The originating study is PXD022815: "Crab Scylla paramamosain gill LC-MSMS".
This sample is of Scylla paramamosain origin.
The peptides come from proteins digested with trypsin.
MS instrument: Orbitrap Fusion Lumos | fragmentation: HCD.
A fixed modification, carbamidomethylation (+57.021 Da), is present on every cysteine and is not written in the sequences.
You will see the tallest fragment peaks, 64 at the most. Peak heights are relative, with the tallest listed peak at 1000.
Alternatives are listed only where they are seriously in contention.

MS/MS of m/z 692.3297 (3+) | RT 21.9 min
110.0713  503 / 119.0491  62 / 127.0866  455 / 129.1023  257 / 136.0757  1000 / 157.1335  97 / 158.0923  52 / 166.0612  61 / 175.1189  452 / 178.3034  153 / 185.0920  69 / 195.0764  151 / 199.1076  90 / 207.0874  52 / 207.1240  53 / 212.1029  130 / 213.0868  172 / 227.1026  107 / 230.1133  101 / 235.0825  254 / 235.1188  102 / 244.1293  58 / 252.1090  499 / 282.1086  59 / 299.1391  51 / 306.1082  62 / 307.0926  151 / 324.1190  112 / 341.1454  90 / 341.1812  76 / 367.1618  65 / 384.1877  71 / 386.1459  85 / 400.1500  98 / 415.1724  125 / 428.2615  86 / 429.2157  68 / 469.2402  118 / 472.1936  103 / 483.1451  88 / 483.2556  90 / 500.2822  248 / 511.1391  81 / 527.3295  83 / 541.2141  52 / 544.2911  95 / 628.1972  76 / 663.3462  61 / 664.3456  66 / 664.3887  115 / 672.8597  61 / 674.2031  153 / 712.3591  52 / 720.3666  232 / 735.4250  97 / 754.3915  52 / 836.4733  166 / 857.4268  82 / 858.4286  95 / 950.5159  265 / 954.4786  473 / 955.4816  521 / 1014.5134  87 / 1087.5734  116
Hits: none found
Precursor neutral mass: 2073.967 Da